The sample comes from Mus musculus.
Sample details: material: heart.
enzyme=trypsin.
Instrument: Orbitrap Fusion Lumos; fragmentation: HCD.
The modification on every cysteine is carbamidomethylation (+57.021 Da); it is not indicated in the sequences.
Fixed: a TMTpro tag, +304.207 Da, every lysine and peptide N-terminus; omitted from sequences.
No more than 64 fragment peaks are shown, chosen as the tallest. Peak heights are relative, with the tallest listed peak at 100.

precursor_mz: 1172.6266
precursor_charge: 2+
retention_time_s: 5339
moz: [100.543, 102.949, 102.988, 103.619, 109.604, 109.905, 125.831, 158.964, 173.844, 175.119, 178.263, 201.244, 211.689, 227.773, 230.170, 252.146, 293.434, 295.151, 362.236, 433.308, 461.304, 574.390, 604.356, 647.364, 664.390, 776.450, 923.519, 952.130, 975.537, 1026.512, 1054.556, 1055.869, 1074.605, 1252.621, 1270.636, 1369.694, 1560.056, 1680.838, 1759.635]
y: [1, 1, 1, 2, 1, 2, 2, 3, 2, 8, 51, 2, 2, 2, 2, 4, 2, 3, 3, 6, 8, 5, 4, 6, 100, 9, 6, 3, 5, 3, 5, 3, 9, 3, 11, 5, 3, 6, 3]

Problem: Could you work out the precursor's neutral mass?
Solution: The expression (m/z − 1.00728) × 2 evaluates to 2343.239 Da.

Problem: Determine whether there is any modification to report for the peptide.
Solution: The answer is no.

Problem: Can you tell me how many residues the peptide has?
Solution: Residue count: 19.

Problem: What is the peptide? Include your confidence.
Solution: GVLSDFMTDVPVDPGVVHR
Est. probability: 90%

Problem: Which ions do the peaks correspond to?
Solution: y1+ (175.119) | y2-NH3+ (295.151) | b1+ (362.236) | a2+ (433.308) | b2+ (461.304) | b3+ (574.390) | y6-NH3+ (647.364) | y6+ (664.390) | b5+ (776.450) | b6+ (923.519) | y9+ (975.537) | b7+ (1054.556) | y10+ (1074.605) | b9-H2O+ (1252.621) | b9+ (1270.636) | b10+ (1369.694) | b13+ (1680.838)

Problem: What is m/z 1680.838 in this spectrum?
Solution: The m/z 1680.838 peak is b13+, meaning the first 13 residues (GVLSDFMTDVPVD), charge 1+.

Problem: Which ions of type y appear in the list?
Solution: y1, y6, y9 and y10.

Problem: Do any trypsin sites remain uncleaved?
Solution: No missed cleavages.